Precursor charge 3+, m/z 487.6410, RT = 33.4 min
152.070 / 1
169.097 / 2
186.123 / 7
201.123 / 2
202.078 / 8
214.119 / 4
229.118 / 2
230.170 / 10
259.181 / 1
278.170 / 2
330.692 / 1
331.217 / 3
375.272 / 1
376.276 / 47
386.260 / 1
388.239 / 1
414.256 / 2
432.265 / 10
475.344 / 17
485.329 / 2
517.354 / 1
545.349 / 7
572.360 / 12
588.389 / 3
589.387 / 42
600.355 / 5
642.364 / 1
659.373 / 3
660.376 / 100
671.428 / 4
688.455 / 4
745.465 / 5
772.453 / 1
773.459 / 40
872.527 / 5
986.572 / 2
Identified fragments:
* 376.276 = y_1 +K[TMT6plex]
* 475.344 = y_2 +V
* 589.387 = y_3 +N
* 688.455 = y_4 +V
* 331.217 = b_1 +[TMT6plex]-T
* 432.265 = b_2 +T
* 545.349 = b_3 +I
* 660.376 = b_4 +D
* 773.459 = b_5 +L
* 872.527 = b_6 +V
* 986.572 = b_7 +N
* 572.360 = y_3-NH3
* 671.428 = y_4-NH3
* 414.256 = b_2-H2O
* 642.364 = b_4-H2O
* 517.354 = a_3
* 745.465 = a_5
* 186.123 = internal-VN-CO
* 201.123 = internal-ID-CO
* 214.119 = internal-VN
* 229.118 = internal-ID
* 230.170 = whole tag
Ranked matches:
1) [TMT6plex]-TTIDLVNVK[TMT6plex], probability 0.99
Formula: C60[13C]8H119N13[15N]2O19; Calculated mass: 1459.9016 Da; Precursor mass error: -0.3 ppm; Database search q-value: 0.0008

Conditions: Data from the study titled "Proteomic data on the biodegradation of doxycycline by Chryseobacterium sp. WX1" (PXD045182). The sample was taken from Chryseobacterium sp. P567. enzyme=trypsin. Instrument: Orbitrap Exploris 480, HCD.